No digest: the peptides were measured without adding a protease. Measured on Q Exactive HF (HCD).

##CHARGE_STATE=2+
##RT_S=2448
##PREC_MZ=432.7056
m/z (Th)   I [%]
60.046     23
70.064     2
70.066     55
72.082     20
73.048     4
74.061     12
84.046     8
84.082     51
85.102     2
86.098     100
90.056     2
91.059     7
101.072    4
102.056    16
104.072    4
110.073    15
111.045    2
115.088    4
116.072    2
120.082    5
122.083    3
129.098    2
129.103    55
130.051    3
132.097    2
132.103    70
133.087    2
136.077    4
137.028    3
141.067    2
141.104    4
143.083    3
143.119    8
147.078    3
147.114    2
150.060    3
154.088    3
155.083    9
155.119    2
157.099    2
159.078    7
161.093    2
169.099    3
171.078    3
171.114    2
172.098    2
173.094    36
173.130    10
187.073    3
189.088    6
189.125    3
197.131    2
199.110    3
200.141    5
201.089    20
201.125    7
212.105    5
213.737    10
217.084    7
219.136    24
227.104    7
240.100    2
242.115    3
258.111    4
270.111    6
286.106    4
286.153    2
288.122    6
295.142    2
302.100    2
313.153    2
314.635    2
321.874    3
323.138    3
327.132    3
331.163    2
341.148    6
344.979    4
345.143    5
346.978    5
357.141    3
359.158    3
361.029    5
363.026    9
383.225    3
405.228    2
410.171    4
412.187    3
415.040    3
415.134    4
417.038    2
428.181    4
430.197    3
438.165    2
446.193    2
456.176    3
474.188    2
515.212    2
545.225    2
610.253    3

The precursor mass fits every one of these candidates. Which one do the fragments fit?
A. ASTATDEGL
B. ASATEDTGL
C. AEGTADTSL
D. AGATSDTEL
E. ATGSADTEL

Choice C (AEGTADTSL). Number of matched b and y ions: 4 for A, 4 for B, 7 for C, 1 for D and 2 for E.

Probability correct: 99%
Annotation: 86.098 is imm. L/I | 132.103 is y1 | 173.094 is a2 | 219.136 is y2 | 60.046 is imm. S | 201.089 is b2 | 102.056 is imm. E | 74.061 is imm. T | 84.046 is imm. E-18 | 201.125 is y2-18 | 288.122 is EGT internal | 270.111 is EGT-18 internal | 341.148 is b4-18 | 345.143 is GTAD internal | 258.111 is b3 | 359.158 is b4 | 430.197 is b5 | 412.187 is b5-18 | 240.100 is b3-18 | 545.225 is b6 | 331.163 is a4